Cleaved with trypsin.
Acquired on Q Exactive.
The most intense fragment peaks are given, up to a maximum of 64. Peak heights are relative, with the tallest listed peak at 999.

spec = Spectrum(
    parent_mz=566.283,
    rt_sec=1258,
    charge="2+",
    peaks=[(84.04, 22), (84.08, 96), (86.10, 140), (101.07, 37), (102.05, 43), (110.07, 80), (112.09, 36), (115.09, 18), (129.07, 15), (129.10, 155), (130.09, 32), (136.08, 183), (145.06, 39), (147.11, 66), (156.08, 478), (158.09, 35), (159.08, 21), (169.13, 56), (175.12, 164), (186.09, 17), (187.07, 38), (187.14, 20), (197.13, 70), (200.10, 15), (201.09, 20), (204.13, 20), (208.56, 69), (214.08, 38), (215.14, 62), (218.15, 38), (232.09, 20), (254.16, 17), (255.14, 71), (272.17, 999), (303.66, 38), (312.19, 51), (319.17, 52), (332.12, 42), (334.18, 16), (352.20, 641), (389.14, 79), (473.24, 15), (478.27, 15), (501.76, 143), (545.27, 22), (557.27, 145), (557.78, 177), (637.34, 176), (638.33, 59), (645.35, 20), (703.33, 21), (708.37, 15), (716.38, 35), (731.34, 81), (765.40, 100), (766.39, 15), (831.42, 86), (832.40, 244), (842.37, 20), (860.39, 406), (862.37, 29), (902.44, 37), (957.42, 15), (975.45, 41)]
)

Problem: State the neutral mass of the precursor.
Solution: 1130.551 Da [(m/z − 1.00728) × 2].

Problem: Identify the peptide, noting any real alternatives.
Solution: EGYGAPREPR
Match confidence: almost certain, 99%

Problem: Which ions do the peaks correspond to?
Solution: y2 = 272.17; b8 = 860.39; a8 = 832.40; imm Y = 136.08; p-H2O^2 isotope = 557.78; y5-NH3 = 637.34; y1 = 175.12; p-H2O^2 = 557.27; y9^2 = 501.76; y7-NH3 = 765.40; b7 = 731.34; b4-H2O = 389.14; y2-NH3 = 255.14; y5-NH3^2 = 319.17; a1 = 102.05; b3-H2O = 332.12; b2 = 187.07; internal-GA-CO = 101.07; imm R-NH3 = 112.09; y1-NH3 = 158.09; imm E-H2O = 84.04; a2 = 159.08; b8-H2O = 842.37; y2-H2O = 254.16; internal-GA = 129.07